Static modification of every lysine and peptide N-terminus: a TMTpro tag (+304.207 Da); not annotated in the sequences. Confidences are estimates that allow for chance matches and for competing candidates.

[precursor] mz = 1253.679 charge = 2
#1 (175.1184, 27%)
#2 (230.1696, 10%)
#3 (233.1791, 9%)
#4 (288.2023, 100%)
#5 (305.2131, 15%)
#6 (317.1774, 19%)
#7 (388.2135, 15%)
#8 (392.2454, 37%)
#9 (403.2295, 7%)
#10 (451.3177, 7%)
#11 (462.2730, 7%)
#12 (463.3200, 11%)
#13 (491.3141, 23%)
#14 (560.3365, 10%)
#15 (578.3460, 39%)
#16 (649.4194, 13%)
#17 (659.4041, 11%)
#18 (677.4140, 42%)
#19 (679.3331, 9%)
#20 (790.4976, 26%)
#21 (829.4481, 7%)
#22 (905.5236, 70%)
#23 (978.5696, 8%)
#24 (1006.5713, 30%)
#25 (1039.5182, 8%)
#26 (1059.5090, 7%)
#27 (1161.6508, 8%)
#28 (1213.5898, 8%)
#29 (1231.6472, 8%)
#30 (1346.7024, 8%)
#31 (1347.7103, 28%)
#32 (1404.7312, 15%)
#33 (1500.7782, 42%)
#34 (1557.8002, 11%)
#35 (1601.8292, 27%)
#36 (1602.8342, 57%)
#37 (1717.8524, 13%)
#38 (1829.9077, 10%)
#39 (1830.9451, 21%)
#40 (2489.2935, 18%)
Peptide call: SVSVLDTPGPPINFVFEDIR - firm
Modifications: only the fixed ones
Elemental formula: C109[13C]7H181N25[15N]2O34
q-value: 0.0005
Protein's organism: Mus musculus
Stretches of unproven order: P8-G9, P10-I12, N13-V15, F16-E17
Fragment assignments: y1 175.1184; y2 288.2023; cleaved tag 305.2131; b1 392.2454; y3 403.2295; PGPPI internal 462.2730; a2 463.3200; b2 491.3141; b3-H2O 560.3365; b3 578.3460; a4 649.4194; b4-H2O 659.4041; b4 677.4140; y5 679.3331; b5 790.4976; b6 905.5236; b7 1006.5713; y8 1039.5182; y10-H2O 1231.6472; y11 1346.7024; y13 1500.7782; y14 1601.8292

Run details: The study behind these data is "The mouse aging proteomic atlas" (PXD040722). The sample is from Mus musculus. Experimental condition: strain: C57BL/6J; genotype: wild type; mixed in run: ages 6, 15, 24 and 30 months. Digested with trypsin. These spectra were measured on Orbitrap Fusion Lumos.